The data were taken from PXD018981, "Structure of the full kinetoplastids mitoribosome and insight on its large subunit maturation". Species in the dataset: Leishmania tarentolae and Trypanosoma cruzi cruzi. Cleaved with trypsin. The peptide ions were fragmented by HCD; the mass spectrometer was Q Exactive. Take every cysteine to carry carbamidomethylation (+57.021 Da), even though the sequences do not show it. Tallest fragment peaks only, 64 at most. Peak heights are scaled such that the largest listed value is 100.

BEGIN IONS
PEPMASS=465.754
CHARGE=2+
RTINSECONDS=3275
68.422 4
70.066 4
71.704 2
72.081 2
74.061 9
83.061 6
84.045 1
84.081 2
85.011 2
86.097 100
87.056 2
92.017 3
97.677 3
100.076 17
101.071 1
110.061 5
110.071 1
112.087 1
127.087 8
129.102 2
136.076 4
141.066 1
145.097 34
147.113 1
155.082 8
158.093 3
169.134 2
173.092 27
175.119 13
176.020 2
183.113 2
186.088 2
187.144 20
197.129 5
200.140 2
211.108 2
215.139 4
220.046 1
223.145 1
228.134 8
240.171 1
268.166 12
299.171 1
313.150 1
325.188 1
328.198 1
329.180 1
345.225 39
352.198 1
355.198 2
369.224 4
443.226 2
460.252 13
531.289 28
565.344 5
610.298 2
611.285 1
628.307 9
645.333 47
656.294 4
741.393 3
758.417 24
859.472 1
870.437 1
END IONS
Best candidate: ATLNADGLR
Match probability: 0.99
Modified residues: none | Elemental formula: C38H67N13O14 | Backbone bonds with an ion: 7 of 8 | Protein: Uncharacterized protein (LtaPh_2409100, A0A640KI98) | Residues: 489-497 | Neutral mass: 929.493 Da | Order not shown by the fragments: G7-L8
Fragment ions:
74.061  imm T
86.097  imm L/I
87.056  imm N
112.087  imm R-17
145.097  a2
155.082  b2-18
158.093  y1-17
173.092  b2
175.119  y1
186.088  internal-NA
187.144  internal-TL-28
197.129  internal-TL-18
200.140  internal-LN-28
215.139  internal-TL
228.134  internal-LN
268.166  b3-18
299.171  internal-LNA
328.198  y3-17
329.180  internal-TLN
345.225  y3
443.226  y4-17
460.252  y4
531.289  y5
628.307  y6-17
645.333  y6
741.393  y7-17
758.417  y7
859.472  y8